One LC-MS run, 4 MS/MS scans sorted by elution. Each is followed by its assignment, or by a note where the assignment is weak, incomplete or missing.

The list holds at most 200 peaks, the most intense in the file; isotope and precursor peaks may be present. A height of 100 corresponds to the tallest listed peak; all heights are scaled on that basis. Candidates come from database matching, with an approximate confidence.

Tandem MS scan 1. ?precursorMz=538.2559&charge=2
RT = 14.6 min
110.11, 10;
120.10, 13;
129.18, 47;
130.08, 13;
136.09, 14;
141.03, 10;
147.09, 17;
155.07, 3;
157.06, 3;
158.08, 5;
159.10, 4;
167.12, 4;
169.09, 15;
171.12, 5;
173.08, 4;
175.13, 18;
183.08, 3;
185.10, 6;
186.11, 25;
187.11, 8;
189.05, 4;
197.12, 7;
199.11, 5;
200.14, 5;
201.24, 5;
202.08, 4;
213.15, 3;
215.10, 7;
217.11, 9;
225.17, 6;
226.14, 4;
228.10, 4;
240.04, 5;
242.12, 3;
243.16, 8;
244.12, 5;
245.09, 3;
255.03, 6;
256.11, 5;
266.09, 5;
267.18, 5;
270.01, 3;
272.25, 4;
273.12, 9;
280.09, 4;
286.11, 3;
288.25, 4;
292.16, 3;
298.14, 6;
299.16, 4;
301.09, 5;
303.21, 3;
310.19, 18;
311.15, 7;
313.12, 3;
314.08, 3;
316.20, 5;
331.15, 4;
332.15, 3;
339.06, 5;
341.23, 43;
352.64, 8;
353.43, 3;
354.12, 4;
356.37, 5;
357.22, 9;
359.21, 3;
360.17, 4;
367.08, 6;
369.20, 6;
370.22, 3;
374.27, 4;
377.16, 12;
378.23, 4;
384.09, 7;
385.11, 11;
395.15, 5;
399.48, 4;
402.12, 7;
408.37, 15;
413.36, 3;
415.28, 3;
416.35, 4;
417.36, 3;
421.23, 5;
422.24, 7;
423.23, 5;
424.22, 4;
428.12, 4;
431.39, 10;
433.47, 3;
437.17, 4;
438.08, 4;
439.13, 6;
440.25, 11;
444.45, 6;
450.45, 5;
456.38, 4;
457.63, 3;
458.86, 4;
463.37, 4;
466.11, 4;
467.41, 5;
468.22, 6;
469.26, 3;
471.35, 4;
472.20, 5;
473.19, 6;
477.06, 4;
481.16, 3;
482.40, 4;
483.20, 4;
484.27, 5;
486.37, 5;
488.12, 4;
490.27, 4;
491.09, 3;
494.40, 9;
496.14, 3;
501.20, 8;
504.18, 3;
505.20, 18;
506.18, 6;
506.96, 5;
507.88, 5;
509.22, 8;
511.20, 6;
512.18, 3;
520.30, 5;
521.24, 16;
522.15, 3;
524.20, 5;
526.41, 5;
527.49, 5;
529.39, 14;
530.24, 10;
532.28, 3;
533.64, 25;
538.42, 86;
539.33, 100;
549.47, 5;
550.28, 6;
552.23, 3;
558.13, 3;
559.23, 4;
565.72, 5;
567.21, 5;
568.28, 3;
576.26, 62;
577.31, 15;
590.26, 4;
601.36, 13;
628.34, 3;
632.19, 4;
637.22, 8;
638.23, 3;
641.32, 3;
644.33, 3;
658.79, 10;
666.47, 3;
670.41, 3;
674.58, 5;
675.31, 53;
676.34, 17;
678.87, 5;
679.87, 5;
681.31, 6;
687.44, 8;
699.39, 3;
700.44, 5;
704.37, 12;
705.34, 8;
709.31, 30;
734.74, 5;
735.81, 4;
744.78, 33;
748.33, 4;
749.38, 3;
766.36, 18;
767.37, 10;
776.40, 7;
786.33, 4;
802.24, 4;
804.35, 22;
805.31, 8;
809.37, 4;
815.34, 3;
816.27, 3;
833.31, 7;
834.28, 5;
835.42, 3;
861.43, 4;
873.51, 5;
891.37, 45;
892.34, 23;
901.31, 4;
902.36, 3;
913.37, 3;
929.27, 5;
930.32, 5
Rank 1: (+27.99)-LTEHQEYK [85%]; alternatively anything else [15%]
Explained intensity: 13%
Fragment ions:
m/z 110.11: H immonium
m/z 129.18: y1-H2O
m/z 136.09: Y immonium
m/z 147.09: y1
m/z 215.10: a2
m/z 225.17: b2-H2O
m/z 243.16: b2
m/z 310.19: y2
m/z 439.13: y3
m/z 509.22: b4
m/z 529.39: p-H2O 2+
m/z 567.21: y4
m/z 637.22: b5
m/z 638.23: b5 13C
m/z 704.37: y5
m/z 748.33: b6-H2O
m/z 766.36: b6
m/z 767.37: b6 13C
m/z 833.31: y6
m/z 929.27: b7

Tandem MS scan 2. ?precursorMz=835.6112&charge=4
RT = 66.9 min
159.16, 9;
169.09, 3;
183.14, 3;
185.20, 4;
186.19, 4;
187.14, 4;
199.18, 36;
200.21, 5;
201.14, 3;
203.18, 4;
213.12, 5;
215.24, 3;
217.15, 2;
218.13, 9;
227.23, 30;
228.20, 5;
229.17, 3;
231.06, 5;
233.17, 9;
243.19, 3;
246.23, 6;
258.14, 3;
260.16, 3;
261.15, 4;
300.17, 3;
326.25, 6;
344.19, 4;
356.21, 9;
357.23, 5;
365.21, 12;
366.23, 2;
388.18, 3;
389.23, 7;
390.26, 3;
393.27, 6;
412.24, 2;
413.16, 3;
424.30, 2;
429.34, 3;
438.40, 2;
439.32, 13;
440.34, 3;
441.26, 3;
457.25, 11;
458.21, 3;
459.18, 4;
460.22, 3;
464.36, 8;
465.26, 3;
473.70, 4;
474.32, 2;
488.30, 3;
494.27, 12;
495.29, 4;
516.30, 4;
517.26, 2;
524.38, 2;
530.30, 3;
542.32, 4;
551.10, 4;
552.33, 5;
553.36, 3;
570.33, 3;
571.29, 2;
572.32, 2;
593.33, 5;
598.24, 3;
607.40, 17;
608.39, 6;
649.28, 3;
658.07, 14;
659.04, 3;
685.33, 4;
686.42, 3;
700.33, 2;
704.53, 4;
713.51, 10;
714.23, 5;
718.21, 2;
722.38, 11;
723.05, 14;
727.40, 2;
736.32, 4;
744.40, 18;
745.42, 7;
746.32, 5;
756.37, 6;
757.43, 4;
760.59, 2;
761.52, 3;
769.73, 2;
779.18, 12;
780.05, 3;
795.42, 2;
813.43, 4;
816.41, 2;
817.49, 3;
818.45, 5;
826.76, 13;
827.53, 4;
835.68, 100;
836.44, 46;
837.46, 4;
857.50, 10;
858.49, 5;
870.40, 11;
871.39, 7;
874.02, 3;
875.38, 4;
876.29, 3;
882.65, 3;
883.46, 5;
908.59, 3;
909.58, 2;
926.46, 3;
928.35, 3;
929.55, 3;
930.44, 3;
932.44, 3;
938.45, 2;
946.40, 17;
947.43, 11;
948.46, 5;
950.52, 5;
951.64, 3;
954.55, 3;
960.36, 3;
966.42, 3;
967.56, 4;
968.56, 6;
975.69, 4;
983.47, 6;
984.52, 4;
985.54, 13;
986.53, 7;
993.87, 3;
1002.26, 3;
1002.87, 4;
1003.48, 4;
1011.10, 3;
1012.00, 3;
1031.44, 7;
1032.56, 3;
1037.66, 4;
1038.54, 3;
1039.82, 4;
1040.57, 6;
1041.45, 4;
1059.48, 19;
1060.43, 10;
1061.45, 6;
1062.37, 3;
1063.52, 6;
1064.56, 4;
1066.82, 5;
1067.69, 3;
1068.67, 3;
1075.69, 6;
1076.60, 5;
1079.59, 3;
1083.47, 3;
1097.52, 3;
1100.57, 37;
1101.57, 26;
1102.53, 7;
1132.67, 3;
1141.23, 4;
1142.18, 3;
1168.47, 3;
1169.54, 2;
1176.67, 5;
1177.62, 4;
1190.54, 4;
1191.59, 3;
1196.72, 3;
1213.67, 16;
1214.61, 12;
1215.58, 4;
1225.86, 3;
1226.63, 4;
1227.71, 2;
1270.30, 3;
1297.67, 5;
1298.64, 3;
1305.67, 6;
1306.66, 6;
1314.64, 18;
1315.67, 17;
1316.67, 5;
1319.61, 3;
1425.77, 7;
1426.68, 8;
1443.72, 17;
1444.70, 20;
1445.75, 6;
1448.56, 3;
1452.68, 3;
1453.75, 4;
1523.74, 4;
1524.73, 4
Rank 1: MKEEEVEALMAGQEDSNGC(+305.07)INYEAFVK [80%]; alternatively anything else [20%]
Fragment ions:
m/z 246.23: y2
m/z 260.16: b2
m/z 389.23: b3
m/z 393.27: y3
m/z 464.36: y4
m/z 465.26: y4 13C
m/z 473.70: b8 2+
m/z 593.33: y5
m/z 756.37: y6
m/z 757.43: y6 13C
m/z 870.40: y7
m/z 871.39: y7 13C
m/z 875.38: b7
m/z 876.29: b7 13C
m/z 928.35: b8-H2O
m/z 946.40: b8 or b17 2+
m/z 983.47: y8
m/z 984.52: y8 13C
m/z 1039.82: y16 2+
m/z 1059.48: b9
m/z 1060.43: b9 13C
m/z 1075.69: y17 2+
m/z 1141.23: y18 2+
m/z 1190.54: b10
m/z 1191.59: b10 13C
m/z 1297.67: y21 2+
m/z 1448.56: y10

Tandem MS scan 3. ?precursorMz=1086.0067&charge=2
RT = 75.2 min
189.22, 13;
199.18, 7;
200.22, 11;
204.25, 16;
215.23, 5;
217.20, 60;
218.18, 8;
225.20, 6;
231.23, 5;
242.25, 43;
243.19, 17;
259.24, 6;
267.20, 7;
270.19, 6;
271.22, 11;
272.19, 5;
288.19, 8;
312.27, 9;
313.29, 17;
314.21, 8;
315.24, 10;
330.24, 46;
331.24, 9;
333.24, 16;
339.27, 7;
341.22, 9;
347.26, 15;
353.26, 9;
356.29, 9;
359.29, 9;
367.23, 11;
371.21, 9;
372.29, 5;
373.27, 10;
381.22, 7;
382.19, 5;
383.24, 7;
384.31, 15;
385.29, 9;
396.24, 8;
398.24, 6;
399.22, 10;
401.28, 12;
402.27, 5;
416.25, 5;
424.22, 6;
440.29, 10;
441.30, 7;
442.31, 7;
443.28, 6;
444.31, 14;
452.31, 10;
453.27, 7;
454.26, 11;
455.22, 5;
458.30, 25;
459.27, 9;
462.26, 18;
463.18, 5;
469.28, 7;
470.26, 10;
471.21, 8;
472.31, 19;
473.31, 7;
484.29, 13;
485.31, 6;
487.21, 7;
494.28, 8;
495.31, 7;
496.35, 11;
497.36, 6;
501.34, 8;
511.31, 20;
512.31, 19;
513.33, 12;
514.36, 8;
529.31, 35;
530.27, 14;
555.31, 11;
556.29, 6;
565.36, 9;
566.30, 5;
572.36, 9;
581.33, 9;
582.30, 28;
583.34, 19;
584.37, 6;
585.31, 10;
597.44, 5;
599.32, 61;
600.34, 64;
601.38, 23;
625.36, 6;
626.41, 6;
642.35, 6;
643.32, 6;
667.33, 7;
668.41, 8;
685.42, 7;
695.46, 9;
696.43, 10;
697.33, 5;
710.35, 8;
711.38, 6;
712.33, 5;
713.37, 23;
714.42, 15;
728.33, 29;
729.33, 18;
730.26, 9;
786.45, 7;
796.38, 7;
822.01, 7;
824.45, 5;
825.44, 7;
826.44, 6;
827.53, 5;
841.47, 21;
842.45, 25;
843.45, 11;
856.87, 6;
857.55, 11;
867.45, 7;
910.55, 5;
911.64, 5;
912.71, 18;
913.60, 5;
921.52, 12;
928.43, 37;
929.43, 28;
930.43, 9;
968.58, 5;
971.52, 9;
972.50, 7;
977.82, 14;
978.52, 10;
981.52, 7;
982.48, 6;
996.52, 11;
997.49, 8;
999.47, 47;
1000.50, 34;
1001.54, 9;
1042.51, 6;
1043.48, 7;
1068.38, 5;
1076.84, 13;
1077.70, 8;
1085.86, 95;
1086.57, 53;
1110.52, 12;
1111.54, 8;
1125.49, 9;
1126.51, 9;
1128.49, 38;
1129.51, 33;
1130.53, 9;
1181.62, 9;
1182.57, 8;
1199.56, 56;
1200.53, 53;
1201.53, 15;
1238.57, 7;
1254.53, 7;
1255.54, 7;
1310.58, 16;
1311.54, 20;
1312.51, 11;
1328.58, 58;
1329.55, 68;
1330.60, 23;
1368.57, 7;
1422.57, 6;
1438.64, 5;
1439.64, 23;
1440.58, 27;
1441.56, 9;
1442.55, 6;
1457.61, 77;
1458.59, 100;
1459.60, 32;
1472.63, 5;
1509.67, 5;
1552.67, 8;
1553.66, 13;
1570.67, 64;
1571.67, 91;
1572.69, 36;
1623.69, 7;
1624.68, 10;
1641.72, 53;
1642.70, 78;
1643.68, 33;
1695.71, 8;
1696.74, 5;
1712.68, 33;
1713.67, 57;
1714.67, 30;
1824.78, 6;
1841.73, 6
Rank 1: SELQAALEEAEASLEHEEGK selected as M+1 [70%]; alternatively anything else [30%]
Fragment ions:
m/z 199.18: b2-H2O
m/z 204.25: y2
m/z 217.20: b2
m/z 330.24: b3
m/z 333.24: y3
m/z 440.29: b4-H2O
m/z 458.30: b4
m/z 459.27: b4 13C
m/z 462.26: y4
m/z 463.18: y4 13C
m/z 501.34: a5
m/z 511.31: b5-H2O
m/z 529.31: b5
m/z 530.27: b5 13C
m/z 572.36: a6
m/z 582.30: b6-H2O
m/z 599.32: y5
m/z 600.34: b6
m/z 601.38: b6 13C
m/z 685.42: a7
m/z 695.46: b7-H2O
m/z 696.43: b7-NH3
m/z 697.33: b7-NH3 13C
m/z 710.35: y6-H2O
m/z 713.37: b7
m/z 728.33: y6
m/z 825.44: b8-NH3
m/z 841.47: y7
m/z 842.45: b8
m/z 843.45: b8 13C
m/z 856.87: y16 2+
m/z 928.43: y8
m/z 929.43: y8 13C
m/z 971.52: b9
m/z 981.52: y9-H2O
m/z 999.47: y9
m/z 1000.50: y9 13C
m/z 1042.51: b10
m/z 1110.52: y10-H2O
m/z 1128.49: y10
m/z 1129.51: y10 13C
m/z 1199.56: y11
m/z 1200.53: y11 13C
m/z 1310.58: y12-H2O
m/z 1311.54: y12-NH3 or b13-H2O
m/z 1328.58: y12
m/z 1329.55: b13
m/z 1330.60: b13 13C
m/z 1439.64: y13-H2O
m/z 1440.58: y13-NH3
m/z 1441.56: y13-NH3 13C
m/z 1457.61: y13
m/z 1552.67: y14-H2O
m/z 1553.66: y14-NH3 or b15-H2O
m/z 1570.67: y14
m/z 1571.67: b15
m/z 1572.69: b15 13C
m/z 1623.69: y15-H2O
m/z 1624.68: y15-NH3
m/z 1641.72: y15
m/z 1695.71: y16-NH3
m/z 1696.74: y16-NH3 13C
m/z 1712.68: y16

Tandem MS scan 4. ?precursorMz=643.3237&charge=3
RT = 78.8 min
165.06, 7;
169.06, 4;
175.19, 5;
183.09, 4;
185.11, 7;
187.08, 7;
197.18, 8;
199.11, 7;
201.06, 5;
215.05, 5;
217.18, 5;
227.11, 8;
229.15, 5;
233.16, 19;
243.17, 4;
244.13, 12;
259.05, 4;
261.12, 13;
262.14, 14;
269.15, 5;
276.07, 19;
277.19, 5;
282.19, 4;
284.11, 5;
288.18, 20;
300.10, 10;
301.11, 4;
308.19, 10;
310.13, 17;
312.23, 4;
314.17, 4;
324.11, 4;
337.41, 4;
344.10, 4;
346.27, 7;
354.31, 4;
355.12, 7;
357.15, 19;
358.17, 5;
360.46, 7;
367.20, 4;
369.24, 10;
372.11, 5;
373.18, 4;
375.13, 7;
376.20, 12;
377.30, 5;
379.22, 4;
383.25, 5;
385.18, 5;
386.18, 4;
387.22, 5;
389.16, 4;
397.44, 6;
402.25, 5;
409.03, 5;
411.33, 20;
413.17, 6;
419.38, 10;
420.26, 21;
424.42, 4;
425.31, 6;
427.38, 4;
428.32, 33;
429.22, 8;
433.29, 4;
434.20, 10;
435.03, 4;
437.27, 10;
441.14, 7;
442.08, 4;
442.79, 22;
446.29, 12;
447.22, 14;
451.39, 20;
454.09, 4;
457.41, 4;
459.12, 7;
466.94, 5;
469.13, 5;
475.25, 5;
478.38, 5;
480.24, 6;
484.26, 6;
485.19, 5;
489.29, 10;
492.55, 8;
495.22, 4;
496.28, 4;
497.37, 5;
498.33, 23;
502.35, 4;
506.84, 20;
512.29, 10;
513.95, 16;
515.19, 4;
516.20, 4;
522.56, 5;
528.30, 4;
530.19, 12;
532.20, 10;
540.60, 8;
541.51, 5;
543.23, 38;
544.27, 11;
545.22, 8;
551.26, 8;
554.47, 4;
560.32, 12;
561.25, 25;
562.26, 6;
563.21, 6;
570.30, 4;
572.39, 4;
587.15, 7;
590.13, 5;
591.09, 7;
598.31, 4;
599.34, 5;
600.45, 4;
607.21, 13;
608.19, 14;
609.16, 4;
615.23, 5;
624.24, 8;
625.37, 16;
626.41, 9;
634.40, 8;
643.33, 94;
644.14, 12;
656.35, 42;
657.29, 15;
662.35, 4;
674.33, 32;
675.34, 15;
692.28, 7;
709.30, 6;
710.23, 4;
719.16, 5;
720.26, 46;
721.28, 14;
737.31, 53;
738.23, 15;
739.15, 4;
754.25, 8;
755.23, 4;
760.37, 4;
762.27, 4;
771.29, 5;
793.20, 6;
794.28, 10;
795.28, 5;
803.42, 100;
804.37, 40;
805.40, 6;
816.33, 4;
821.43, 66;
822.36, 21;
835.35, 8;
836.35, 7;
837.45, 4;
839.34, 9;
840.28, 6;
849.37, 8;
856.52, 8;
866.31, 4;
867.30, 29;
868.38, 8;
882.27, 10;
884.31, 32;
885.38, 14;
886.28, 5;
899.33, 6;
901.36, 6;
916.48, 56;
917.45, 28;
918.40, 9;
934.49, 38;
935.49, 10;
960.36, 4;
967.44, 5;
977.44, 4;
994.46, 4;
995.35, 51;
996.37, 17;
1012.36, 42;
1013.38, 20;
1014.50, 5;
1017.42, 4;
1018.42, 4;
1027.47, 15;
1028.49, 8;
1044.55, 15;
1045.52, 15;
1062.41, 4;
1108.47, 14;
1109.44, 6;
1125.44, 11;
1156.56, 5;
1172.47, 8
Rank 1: no reliable match

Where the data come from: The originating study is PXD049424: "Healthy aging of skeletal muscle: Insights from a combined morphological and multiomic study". In terms of species, the sample is from Homo sapiens. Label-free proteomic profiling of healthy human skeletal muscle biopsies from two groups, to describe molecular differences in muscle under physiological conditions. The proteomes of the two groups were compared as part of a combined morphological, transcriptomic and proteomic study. Sample conditions: material: skeletal muscle biopsy; clinical group: healthy (no neuromuscular disorder); extract: whole tissue protein lysate, tryptic digest. Proteins were subjected to digestion with trypsin. Fragmentation by HCD; spectra measured on Orbitrap Fusion Lumos. The fragment scans are low resolution (about ±0.5 m/z).